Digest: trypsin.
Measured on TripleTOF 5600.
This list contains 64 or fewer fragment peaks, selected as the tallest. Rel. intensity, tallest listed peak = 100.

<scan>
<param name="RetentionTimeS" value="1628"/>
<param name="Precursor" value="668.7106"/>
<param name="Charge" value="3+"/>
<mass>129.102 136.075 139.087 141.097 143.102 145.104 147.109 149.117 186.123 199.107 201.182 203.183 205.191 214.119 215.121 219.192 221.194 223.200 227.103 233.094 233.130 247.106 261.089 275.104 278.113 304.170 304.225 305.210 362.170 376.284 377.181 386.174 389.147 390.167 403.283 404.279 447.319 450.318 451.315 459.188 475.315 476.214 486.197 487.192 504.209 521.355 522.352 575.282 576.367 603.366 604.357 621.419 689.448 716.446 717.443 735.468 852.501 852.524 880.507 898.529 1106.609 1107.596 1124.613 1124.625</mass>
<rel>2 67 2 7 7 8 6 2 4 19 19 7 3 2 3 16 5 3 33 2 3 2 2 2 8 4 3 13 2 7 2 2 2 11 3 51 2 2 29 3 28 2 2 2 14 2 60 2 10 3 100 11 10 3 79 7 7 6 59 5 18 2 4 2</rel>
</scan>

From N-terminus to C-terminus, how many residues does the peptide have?
12 residues in total.

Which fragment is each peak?
| m/z | ion |
|---|---|
| 451.315 | y1 +K(+304.21) |
| 522.352 | y2 +A |
| 621.419 | y3 +V |
| 735.468 | y4 +N |
| 898.529 | y5 +Y |
| 1124.625 | y7 +PE |
| 404.279 | b1 +(+304.21)-V |
| 475.315 | b2 +A |
| 604.357 | b3 +E |
| 717.443 | b4 +L |
| 880.507 | b5 +Y |
| 1106.609 | b7 +PE |
| 1107.596 | y7-NH3 |
| 376.284 | a1 |
| 447.319 | a2 |
| 576.367 | a3 |
| 689.448 | a4 |
| 186.123 | internal NV-CO |
| 199.107 | internal PE-CO |
| 214.119 | internal NV |
| 227.103 | internal PE |
| 278.113 | internal YN |
| 377.181 | internal YNV |
| 390.167 | internal YPE |
| 504.209 | internal PEYN |
| 136.075 | imm Y |
| 305.210 | whole tag |

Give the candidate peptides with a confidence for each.
(+304.21)-VAELYPEYNVAK(+304.21) (99%)

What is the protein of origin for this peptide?
NAD-dependent epimerase/dehydratase domain-containing protein (Ahy_A01g004331, A0A445EVS5), residues 262 to 273; the same sequence is also encoded elsewhere (other genes: 1).

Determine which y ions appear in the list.
y1, y2, y3, y4, y5 and y7.